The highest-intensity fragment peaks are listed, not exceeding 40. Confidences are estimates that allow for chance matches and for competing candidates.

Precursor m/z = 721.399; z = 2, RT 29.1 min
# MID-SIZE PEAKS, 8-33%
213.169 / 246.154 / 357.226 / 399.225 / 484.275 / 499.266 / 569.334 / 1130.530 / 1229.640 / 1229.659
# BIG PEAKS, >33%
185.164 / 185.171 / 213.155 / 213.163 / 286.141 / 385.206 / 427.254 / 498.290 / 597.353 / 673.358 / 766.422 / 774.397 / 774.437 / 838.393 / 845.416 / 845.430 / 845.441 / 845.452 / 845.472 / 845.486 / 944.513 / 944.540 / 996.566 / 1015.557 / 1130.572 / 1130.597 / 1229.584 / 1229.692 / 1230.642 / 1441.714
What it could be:
1. VIVDAVATNLAEAR: 99%
Modified residues: none; Formula: C62H108N18O21; Intensity explained: 41%; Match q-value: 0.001; Observed mass: 1440.783 Da
Annotated peaks:
- y2, 246.154
- y6, 673.358
- y7, 774.397
- y8, 845.452
- y9, 944.513
- y10, 1015.557
- y11, 1130.572
- y12, 1229.640
- b2, 213.163
- b4, 427.254
- b5, 498.290
- b6, 597.353
- b10, 996.566
- y10-H2O++, 499.266
- a2, 185.164
- VDAV internal, 385.206

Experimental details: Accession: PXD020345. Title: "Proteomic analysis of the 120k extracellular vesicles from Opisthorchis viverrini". The biological source of the sample is Opisthorchis viverrini. Experimental condition: material: 120k extracellular vesicles from adult worm excretory/secretory products; medium: RPMI 1640 with 1% glucose; extract: surface peptides (trypsin shaving). Digestion: trypsin. The instrument used was TripleTOF 6600.